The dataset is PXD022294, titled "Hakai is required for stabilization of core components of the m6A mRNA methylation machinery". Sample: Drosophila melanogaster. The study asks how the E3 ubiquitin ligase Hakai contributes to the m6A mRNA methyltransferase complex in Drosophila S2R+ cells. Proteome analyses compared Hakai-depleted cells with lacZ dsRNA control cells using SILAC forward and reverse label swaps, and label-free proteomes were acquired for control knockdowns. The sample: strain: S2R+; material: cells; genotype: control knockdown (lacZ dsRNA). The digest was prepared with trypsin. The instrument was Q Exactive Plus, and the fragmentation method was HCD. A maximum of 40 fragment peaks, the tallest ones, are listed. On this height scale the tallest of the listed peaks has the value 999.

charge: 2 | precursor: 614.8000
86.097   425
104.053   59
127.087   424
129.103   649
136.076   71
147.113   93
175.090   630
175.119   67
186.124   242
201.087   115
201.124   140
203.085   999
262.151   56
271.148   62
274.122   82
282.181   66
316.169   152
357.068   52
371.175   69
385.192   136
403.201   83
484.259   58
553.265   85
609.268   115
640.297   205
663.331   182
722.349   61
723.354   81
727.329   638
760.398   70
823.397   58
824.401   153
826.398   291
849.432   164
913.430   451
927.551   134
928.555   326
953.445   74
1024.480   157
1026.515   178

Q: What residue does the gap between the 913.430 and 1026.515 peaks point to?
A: The separation is 113.085, consistent with leucine or isoleucine (L/I) at residue mass 113.084.

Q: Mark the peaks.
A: imm(L/I) (86.10); imm(M) (104.05); y1-H2O (129.10); y1 (147.11); a2 (175.09); LS internal (201.12); b2 (203.09); b3 (316.17); b4-H2O (385.19); b4 (403.20); b5-H2O (484.26); y5 (553.27); y6 (640.30); y7-CH4SO (663.33); y7 (727.33); y8 (826.40); y9-CH4SO (849.43); y9 (913.43); y10 (1026.52)

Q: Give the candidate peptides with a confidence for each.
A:
1. AMLSVSSGTM[Oxidation]TK - 0.99
Probable co-eluting peptide: AMAETIAM[Oxidation]ESR [z=2] - y1 (175.12); y2 (262.15); b3 (274.12); y5 (609.27); y6 (722.35); y7 (823.40)